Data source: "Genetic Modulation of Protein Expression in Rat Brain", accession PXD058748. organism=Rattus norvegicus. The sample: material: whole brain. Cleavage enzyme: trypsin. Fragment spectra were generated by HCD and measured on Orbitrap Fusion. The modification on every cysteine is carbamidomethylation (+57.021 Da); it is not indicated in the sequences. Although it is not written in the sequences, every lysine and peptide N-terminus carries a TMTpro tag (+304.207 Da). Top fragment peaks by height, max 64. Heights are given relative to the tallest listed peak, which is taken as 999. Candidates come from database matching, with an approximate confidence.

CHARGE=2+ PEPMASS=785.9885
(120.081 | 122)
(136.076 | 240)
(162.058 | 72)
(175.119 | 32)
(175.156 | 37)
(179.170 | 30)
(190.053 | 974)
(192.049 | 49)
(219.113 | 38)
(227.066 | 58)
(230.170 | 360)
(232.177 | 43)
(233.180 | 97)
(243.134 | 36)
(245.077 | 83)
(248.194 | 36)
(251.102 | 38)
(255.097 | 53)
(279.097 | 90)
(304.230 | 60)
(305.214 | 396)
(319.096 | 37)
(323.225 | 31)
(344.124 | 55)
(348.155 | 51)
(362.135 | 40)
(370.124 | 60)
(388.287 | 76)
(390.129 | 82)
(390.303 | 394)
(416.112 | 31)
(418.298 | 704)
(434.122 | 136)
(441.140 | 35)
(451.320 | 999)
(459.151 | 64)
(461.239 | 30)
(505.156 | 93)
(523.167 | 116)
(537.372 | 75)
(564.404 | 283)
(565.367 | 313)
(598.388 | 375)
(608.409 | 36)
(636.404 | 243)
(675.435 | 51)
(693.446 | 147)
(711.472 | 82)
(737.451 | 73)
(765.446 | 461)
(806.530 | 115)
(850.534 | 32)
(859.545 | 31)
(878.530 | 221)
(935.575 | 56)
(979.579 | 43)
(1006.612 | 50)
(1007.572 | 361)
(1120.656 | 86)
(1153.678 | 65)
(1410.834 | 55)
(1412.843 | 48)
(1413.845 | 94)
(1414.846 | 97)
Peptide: LFAELEIK
Confidence: firm
Formula: C62[13C]14H125N11[15N]4O19
Mass error: -0.2 ppm
Share of listed intensity explained: 58%
Cleavages seen: 7 of 7
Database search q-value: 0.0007
Species: Rattus norvegicus
Order not shown by the fragments: none
Ions assigned:
(120.081 | 122) imm(F)
(136.076 | 240) none
(162.058 | 72) none
(175.119 | 32) none
(175.156 | 37) none
(179.170 | 30) none
(190.053 | 974) none
(192.049 | 49) none
(219.113 | 38) int. FA
(227.066 | 58) none
(230.170 | 360) none
(232.177 | 43) none
(233.180 | 97) none
(243.134 | 36) int. EL
(245.077 | 83) none
(248.194 | 36) none
(251.102 | 38) none
(255.097 | 53) none
(279.097 | 90) none
(304.230 | 60) none
(305.214 | 396) intact tag
(319.096 | 37) none
(323.225 | 31) none
(344.124 | 55) none
(348.155 | 51) int. FAE
(362.135 | 40) none
(370.124 | 60) none
(388.287 | 76) none
(390.129 | 82) none
(390.303 | 394) a1
(416.112 | 31) none
(418.298 | 704) b1
(434.122 | 136) none
(441.140 | 35) none
(451.320 | 999) y1
(459.151 | 64) none
(461.239 | 30) int. FAEL
(505.156 | 93) none
(523.167 | 116) none
(537.372 | 75) a2
(564.404 | 283) y2
(565.367 | 313) b2
(598.388 | 375) none
(608.409 | 36) a3
(636.404 | 243) b3
(675.435 | 51) y3-H2O
(693.446 | 147) y3
(711.472 | 82) none
(737.451 | 73) a4
(765.446 | 461) b4
(806.530 | 115) y4
(850.534 | 32) a5
(859.545 | 31) none
(878.530 | 221) b5
(935.575 | 56) y5
(979.579 | 43) a6
(1006.612 | 50) y6
(1007.572 | 361) b6
(1120.656 | 86) b7
(1153.678 | 65) y7
(1410.834 | 55) none
(1412.843 | 48) none
(1413.845 | 94) none
(1414.846 | 97) none